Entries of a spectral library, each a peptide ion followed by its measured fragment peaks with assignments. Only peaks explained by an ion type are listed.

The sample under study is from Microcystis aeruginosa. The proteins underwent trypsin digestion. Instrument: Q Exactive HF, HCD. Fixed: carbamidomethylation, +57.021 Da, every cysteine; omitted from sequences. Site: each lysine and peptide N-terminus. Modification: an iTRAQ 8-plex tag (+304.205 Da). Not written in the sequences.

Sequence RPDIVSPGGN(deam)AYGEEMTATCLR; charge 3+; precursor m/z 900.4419
- 136.075 (642) = imm Y
- 155.081 (136) = internal-PG
- 175.118 (385) = y1
- 212.102 (216) = internal-PGG
- 327.128 (312) = internal-PGGN(deam)
- 337.198 (999) = b3^2
- 393.740 (192) = b4^2
- 443.274 (276) = b5^2
- 461.311 (220) = b1
- 477.784 (180) = b6-H2O^2
- 486.789 (340) = b6^2
- 549.279 (153) = y4
- 563.827 (141) = b8^2
- 592.339 (169) = b9^2
- 620.317 (206) = y5
- 649.854 (678) = b10^2
- 673.389 (541) = b3
- 685.373 (335) = b11^2
- 721.357 (271) = y6
- 786.474 (272) = b4
- 852.402 (263) = y7
- 857.545 (163) = a5
- 885.542 (282) = b5
- 944.576 (190) = a6
- 954.563 (427) = b6-H2O
- 955.555 (185) = b6-NH3
- 972.572 (322) = b6
- 981.441 (244) = y8
- 1167.508 (434) = y10
- 1298.706 (130) = b10
- 1330.570 (180) = y11
- 1331.578 (191) = y11+i
Match probability: 95%

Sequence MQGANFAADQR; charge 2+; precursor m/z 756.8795
- 112.087 (37) = imm R-NH3
- 158.092 (46) = y1-NH3
- 175.119 (175) = y1
- 285.167 (60) = y2-H2O
- 286.150 (121) = y2-NH3
- 303.177 (999) = y2
- 305.211 (59) = tag ion
- 408.256 (76) = a1
- 436.250 (206) = b1
- 564.310 (68) = b2
- 621.329 (39) = b3
- 806.414 (55) = b5
- 949.446 (71) = y9
- 1060.475 (42) = y10-NH3
- 1077.505 (60) = y10
- 1078.524 (34) = b8-NH3
- 1210.560 (138) = b9
Match probability: 99%

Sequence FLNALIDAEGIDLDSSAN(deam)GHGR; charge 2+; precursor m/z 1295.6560
- 175.118 (31) = y1
- 195.087 (44) = internal-GH
- 232.140 (35) = y2
- 305.209 (39) = tag ion
- 424.283 (101) = a1
- 426.220 (999) = y4
- 452.276 (446) = b1
- 524.226 (30) = y5-NH3
- 537.364 (33) = a2
- 541.246 (52) = y5
- 565.360 (126) = b2
- 679.404 (267) = b3
- 750.440 (323) = b4
- 786.346 (249) = y8
- 863.525 (190) = b5
- 976.618 (35) = b6
- 1014.445 (153) = y10
- 1091.629 (42) = b7
- 1299.579 (44) = y13
- 1499.646 (114) = y15
- 1614.707 (32) = y16
Match probability: 98%